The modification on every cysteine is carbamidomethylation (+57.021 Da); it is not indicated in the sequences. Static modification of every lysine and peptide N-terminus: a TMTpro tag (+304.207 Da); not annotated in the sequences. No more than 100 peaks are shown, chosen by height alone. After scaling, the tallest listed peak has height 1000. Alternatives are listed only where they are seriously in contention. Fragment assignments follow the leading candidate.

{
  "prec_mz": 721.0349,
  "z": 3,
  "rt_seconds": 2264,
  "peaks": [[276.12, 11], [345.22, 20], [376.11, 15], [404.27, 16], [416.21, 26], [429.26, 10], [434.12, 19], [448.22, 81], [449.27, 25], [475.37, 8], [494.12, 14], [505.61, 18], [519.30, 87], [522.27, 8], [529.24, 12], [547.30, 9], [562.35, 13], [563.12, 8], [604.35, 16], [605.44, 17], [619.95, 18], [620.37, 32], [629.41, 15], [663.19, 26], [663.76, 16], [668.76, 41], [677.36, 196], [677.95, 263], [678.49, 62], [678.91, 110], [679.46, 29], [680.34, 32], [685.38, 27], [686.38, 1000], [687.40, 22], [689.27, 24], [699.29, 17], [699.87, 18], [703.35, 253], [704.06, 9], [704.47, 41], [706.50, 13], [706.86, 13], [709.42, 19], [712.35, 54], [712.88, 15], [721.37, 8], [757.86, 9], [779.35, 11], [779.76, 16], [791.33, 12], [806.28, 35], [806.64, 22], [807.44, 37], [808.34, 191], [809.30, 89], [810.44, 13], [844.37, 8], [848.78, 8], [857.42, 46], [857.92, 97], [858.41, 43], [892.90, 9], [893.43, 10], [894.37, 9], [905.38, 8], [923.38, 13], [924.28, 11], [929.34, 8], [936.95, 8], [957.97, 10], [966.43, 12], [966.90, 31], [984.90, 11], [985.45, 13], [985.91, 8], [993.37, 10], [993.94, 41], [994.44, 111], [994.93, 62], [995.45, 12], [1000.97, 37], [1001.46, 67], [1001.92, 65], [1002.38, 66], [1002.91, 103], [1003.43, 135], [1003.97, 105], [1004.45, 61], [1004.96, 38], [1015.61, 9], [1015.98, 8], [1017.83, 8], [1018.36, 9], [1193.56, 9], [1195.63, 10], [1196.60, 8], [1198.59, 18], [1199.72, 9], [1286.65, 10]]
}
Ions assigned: 448.22 y4 | 808.34 y8 | 806.28 b5 | 677.36 b7^2 +KD | 857.92 b11^2 | 994.44 b14^2 +ASD | 449.27 y4 iso1 | 809.30 y8 iso1
Rank 1: AVESDKDGSTDASDR (prob. 90%)
Calculated monoisotopic mass: 2160.0792 Da | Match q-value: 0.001 | Protein: TPR-repeat-containing protein (KY5_1693c, A0A291Q4P8) | Position in protein: 162-176 | Observed mass: 2160.083 Da | Residues the ladder does not order: A1-D5, K6-D7, G8-D11, A12-D14

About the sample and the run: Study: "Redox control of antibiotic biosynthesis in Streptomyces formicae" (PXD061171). organism=Streptomyces formicae. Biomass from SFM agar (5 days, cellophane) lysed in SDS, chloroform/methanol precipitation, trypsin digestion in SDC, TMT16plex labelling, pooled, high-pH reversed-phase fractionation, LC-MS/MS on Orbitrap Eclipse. Conditions of this sample: material: whole-cell biomass; medium: SFM agar; time: 5 days growth. Protease: trypsin. The peptide ions were fragmented by CID; the mass spectrometer was Orbitrap Eclipse. MS2 resolution: low (0.5 m/z tolerance).